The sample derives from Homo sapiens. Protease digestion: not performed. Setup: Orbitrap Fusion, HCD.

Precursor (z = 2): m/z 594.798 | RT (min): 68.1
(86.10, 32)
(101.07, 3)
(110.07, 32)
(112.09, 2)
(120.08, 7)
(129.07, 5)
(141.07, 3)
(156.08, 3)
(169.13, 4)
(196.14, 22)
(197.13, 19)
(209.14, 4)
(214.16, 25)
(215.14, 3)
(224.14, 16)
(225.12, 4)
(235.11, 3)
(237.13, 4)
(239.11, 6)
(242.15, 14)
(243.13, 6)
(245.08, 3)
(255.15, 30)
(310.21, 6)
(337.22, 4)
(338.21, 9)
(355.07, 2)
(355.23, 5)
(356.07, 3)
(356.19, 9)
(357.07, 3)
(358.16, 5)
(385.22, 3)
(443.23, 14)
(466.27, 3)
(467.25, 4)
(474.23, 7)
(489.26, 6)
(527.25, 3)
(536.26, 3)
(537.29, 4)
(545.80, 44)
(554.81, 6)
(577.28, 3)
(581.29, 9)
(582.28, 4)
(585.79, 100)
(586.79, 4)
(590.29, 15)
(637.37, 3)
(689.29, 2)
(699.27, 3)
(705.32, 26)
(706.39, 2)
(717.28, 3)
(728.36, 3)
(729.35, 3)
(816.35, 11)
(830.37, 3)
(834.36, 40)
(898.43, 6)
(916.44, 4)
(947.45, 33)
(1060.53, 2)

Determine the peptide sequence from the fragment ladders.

With a charge of 2+, the precursor at m/z 594.798 amounts to 1187.581 Da as a neutral molecule.

y ladder as read from the C-terminus, with water plus a proton (19.018) as the base:
y2 255.15: +236.13 = a gap that fits H + V (order open)
y3 356.19: +101.04 = T
y4 443.23: +87.04 = S
y5 590.29: +147.06 = F
y6 705.32: +115.03 = D
y7 834.36: +129.04 = E
y8 947.45: +113.09 = L/I
y9 1060.53: +113.08 = L/I
Last y ion to MH+: 128.06 = Q

b ions, from the N-terminus, starting at a proton (1.007):
b2 242.15: +241.14 = a gap that fits L/I + Q (order open)
b3 355.23: +113.08 = L/I

From these steps alone: QLLEDFST{236.13}. L is written for L/I.

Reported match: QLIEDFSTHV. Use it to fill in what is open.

236.13: HV, 236.127 by calculation
Whole peptide: calculated 1187.582 Da, measured 1187.581.

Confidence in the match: 99%
Peak labels: 585.79 is prec-H2O++, 834.36 is y7, 947.45 is y8, 110.07 is imm(H), 86.10 is imm(L/I), 255.15 is y2, 705.32 is y6, 214.16 is a2, 224.14 is b2-H2O, 590.29 is y5, 443.23 is y4, 242.15 is b2, 816.35 is y7-H2O, 338.21 is b3-NH3, 581.29 is b5-H2O, 356.19 is y3, 120.08 is imm(F), 474.23 is y8++, 239.11 is TH internal, 243.13 is IE internal, 355.23 is b3, 358.16 is IED internal, 337.22 is b3-H2O, 237.13 is y2-H2O, 467.25 is b4-NH3, 582.28 is b5-NH3, 916.44 is b8-H2O, 225.12 is b2-NH3, 527.25 is b9-H2O++, 215.14 is IE-CO internal, 101.07 is a1, 536.26 is b9++, 245.08 is ED internal, 729.35 is b6-NH3, 466.27 is b4-H2O, 235.11 is FS internal, 728.36 is b6-H2O, 1060.53 is y9